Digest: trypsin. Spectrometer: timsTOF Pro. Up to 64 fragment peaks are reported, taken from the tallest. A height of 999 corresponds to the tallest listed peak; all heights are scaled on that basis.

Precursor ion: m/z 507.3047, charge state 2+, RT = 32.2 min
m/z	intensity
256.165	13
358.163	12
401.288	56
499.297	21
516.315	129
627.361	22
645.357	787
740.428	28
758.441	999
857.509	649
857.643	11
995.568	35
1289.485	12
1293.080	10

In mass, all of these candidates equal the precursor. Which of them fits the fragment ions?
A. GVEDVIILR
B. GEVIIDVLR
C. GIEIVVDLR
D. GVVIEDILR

D

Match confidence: confident
Labelled peaks: 758.441 is y6, 645.357 is y5, 857.509 is y7, 516.315 is y4, 401.288 is y3, 740.428 is y6-H2O, 256.165 is b3, 358.163 is int IED